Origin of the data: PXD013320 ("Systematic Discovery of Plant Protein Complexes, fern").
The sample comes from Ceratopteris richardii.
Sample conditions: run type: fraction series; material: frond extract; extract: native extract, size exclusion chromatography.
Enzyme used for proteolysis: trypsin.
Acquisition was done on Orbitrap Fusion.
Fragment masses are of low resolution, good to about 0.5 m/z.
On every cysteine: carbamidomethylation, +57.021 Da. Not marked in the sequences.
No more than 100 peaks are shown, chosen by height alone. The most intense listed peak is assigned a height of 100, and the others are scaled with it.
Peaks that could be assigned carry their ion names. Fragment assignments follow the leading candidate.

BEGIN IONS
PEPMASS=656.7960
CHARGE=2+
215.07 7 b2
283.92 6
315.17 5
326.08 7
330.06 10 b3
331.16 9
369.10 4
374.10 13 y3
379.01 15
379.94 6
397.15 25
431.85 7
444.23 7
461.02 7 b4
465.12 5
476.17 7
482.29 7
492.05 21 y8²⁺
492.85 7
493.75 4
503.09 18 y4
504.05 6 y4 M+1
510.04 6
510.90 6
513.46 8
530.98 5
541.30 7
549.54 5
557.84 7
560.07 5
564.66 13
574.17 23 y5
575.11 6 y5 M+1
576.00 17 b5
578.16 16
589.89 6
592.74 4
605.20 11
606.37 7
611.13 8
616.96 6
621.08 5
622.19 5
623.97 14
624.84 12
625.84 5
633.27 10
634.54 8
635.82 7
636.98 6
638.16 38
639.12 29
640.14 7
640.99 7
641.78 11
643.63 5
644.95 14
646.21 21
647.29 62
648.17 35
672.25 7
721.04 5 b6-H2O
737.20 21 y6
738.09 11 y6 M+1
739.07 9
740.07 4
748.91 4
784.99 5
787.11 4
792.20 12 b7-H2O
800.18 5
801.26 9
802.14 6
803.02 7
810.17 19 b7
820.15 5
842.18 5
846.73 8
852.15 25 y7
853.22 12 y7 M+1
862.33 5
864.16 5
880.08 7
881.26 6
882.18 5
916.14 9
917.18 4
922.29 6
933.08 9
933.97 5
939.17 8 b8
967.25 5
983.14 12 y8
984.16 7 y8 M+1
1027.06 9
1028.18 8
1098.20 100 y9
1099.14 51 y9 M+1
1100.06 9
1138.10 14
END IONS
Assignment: TIDMDYAEAQR [0.99]
Formula: C54H85N15O21S | Monoisotopic mass: 1311.5765 Da | Share of listed intensity explained: 36% | Protein: Transaldolase (KP509_30G056600, A0A8T2R3M2) | Position in protein: 409-419 | Protein's organism: Ceratopteris richardii | Stretches of unproven order: T1-I2, A9-R11